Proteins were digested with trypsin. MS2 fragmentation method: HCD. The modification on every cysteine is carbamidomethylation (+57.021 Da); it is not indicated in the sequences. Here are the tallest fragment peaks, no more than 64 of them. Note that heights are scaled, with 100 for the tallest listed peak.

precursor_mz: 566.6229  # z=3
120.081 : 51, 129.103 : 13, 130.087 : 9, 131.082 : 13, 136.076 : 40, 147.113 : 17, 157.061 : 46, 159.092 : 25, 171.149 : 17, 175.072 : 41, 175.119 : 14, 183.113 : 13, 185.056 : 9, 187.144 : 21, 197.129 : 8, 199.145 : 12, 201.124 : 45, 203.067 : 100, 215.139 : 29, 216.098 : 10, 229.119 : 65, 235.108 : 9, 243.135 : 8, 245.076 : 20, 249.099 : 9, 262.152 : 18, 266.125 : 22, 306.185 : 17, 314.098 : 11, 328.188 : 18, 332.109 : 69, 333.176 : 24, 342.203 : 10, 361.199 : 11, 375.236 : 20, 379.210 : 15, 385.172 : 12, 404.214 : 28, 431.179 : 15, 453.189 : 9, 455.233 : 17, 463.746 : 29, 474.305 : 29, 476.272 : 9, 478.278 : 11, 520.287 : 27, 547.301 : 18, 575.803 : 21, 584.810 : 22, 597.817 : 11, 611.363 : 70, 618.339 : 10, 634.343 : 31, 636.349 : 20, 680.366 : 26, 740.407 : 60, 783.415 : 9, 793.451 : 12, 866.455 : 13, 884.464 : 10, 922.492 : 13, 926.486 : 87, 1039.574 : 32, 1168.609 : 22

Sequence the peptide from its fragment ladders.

The precursor, m/z 566.6229 with charge state 3+, has neutral mass 1696.847 Da.

y series, C-terminal end first, starting from the mass of water plus a proton (19.018):
y1 175.119: +156.101 = R
y2 262.152: +87.033 = S
y3 375.236: +113.084 = L/I
y4 474.305: +99.069 = V
y5 611.363: +137.058 = H
y6 740.407: +129.044 = E
y7 926.486: +186.079 = W
y8 1039.574: +113.088 = L/I
y9 1168.609: +129.035 = E
Gap between the last y ion and the whole peptide (MH+): 529.25 = an unread stretch

The b series is read from the N-terminus and starts from a proton (1.007):
b2 203.067: +202.060 = perhaps A + M, or D + S (order unknown)
b3 332.109: +129.042 = E
b4 431.179: +99.070 = V

b 431.179 plus y 1168.609 differs from the neutral mass plus two protons by 99.07 = V

These steps get as far as <gap 202.060>EVVELWEHVLSR, leaving the gaps open. Mass does not tell L from I, so L stands for either.

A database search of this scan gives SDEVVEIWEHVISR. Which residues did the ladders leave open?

202.060 = SD (calculated 202.059)
Peptide mass: 1696.842 Da (calculated).

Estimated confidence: secure, 99%
Ions assigned:
- b2, 203.067
- y7, 926.486
- y5, 611.363
- b3, 332.109
- int. EV, 229.119
- y6, 740.407
- int. IS, 201.124
- a2, 175.072
- y8, 1039.574
- y10(2+), 634.343
- int. EI-CO, 215.139
- y7(2+), 463.746
- y4, 474.305
- y8(2+), 520.287
- W immonium, 159.092
- y9, 1168.609
- y9(2+), 584.810
- y9-H2O(2+), 575.803
- y3, 375.236
- int. DE, 245.076
- int. EVV, 328.188
- y2, 262.152
- y5(2+), 306.185
- int. VV-CO, 171.149
- y7-NH3(2+), 455.233
- b4, 431.179
- y1, 175.119
- int. IS-H2O, 183.113
- int. VV, 199.145
- b3-H2O, 314.098
- int. VEI, 342.203
- int. WEH, 453.189
- b2-H2O, 185.056
- int. EI, 243.135
Apparently also in the isolation window: HQLVSAFTLNTMELIYAGEK (4+), giving y1 147.113, b2 266.125, y3 333.176, b3 379.210, y4 404.214, b4 478.278, b6 636.349, y6 680.366, b7 783.415, y7 793.451, b8 884.464, y8 922.492